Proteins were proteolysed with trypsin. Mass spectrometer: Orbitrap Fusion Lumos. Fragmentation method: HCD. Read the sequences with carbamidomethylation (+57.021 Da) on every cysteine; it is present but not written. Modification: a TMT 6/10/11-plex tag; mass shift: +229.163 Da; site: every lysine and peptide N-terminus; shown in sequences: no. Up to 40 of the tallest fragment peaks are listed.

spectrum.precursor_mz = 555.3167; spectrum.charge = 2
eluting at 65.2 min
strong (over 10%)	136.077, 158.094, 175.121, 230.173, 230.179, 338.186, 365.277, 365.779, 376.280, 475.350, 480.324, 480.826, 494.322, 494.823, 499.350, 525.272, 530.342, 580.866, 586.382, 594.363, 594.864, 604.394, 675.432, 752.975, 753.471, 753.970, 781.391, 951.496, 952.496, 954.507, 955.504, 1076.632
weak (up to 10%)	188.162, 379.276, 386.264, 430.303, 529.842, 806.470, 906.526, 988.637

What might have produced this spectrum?
VGLSYGER
Estimated probability: 0.99

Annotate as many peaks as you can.
  136.08 imm(Y)
  158.09 y1-NH3
  175.12 y1
  230.17 tag ion
  386.26 b2
  499.35 b3
  586.38 b4
  781.39 y7
  806.47 b6

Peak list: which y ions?
y1 and y7.

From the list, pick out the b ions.
b2, b3, b4 and b6.